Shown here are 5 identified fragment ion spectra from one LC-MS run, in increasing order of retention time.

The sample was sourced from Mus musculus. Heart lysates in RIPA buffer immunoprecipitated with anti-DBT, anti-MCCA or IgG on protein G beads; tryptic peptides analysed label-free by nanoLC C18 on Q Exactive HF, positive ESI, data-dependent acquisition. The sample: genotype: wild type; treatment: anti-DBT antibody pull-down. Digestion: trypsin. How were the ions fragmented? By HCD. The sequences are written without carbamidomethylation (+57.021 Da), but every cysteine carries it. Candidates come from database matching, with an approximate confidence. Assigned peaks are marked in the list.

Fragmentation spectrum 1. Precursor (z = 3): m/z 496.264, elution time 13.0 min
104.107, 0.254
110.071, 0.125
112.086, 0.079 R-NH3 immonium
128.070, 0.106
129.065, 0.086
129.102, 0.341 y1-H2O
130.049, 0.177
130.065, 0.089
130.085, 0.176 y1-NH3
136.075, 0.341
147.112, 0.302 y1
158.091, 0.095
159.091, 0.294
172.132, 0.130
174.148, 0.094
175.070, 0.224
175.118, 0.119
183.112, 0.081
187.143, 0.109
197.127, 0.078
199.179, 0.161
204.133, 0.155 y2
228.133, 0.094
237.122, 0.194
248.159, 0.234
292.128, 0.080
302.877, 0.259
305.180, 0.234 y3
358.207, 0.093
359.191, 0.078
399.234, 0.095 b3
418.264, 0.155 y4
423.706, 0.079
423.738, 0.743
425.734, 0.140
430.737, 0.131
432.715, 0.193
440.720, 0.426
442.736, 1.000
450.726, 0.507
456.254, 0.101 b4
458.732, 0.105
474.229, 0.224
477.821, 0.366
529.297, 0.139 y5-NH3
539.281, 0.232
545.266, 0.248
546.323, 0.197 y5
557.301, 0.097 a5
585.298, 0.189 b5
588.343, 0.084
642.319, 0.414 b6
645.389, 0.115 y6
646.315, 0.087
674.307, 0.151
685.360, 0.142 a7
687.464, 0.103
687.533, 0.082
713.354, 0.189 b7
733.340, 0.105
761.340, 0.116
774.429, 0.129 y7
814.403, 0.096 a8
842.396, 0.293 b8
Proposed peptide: RLEGEGAEVQLTGK (prob. 99%)
Probably co-isolated: SRTEAESWYQTK/3 at m/z 495.90, with y2 248.159, b4 474.229, y4 539.281, b5 545.266, b6 674.307, b7 761.340

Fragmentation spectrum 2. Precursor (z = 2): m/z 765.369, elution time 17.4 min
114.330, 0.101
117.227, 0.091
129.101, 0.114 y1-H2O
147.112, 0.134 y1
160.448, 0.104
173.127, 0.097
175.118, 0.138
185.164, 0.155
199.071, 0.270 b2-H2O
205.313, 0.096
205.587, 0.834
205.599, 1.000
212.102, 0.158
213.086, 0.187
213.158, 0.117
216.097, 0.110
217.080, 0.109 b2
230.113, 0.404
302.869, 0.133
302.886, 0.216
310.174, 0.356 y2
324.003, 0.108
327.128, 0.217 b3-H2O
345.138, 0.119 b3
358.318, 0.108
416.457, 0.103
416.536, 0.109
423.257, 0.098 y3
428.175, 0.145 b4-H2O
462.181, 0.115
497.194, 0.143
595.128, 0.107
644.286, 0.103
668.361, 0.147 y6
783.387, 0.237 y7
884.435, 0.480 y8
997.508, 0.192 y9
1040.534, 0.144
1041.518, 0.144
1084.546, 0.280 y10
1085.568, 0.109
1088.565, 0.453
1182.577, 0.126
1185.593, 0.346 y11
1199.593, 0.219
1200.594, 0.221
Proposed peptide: DTQTSITDSSAIYK (prob. 99%)

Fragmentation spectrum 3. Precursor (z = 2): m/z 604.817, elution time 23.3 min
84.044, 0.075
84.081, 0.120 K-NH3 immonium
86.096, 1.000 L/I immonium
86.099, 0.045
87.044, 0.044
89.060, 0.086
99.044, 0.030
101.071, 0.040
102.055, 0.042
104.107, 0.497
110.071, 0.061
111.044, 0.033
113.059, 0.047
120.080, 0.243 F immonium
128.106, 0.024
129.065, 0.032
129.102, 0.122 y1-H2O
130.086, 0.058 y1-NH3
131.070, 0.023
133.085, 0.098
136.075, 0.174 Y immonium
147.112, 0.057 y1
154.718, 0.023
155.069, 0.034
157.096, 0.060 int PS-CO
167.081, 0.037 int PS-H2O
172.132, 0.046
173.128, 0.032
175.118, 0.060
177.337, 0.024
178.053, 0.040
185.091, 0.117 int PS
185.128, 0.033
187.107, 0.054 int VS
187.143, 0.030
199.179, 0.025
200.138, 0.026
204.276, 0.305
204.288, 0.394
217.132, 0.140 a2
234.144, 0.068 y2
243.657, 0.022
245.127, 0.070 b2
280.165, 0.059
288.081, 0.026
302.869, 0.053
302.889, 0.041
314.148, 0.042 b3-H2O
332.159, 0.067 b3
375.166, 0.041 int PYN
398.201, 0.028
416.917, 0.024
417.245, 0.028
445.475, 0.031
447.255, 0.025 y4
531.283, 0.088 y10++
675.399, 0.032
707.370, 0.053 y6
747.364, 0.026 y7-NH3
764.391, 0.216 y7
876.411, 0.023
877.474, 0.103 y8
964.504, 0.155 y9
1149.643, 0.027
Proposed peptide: FPSLGPYNVSK (prob. 99%)

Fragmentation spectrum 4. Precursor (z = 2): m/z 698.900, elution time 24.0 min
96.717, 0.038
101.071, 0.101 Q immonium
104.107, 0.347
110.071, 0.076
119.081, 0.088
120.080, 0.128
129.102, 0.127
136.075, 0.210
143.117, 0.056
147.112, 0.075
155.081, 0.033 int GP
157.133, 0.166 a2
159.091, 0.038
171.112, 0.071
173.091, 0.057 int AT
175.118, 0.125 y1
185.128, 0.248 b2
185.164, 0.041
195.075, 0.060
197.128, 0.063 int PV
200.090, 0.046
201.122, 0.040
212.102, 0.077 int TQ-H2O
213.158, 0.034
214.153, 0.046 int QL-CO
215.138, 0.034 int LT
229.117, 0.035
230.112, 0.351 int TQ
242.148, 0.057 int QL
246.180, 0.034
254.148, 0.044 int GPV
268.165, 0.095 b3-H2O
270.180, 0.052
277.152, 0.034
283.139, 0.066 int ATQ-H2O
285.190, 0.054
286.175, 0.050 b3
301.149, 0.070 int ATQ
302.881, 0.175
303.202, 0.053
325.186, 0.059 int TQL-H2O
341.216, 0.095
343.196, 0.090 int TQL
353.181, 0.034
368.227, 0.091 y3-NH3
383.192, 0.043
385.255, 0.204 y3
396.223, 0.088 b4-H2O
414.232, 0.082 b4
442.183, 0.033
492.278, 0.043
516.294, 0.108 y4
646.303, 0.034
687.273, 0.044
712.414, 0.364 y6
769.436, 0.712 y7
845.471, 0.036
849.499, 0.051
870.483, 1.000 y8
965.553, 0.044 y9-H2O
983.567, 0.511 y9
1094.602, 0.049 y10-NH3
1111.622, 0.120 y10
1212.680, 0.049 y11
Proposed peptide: LATQLTGPVMPIR (prob. 99%)

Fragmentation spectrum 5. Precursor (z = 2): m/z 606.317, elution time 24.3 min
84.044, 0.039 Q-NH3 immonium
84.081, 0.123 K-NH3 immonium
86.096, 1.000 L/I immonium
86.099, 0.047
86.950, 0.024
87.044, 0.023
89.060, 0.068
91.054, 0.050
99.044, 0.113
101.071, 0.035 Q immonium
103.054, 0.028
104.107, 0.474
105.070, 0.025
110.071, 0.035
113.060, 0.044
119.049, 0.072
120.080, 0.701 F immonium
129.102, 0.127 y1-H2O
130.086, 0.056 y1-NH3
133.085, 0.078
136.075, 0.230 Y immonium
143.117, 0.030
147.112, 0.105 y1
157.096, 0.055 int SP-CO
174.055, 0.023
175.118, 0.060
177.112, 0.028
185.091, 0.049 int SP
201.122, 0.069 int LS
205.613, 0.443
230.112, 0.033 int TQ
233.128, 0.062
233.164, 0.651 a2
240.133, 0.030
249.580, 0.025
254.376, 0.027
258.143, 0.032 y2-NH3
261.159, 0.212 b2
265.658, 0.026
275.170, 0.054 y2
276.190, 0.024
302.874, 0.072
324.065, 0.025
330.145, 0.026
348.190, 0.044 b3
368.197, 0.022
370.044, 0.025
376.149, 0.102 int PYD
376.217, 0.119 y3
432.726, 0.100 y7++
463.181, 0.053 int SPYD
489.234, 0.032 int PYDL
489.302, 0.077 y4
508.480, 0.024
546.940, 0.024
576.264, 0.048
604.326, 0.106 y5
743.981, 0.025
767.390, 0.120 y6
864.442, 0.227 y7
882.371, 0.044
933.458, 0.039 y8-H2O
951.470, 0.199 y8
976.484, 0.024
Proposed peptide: FLSPYDLTQK (prob. 99%)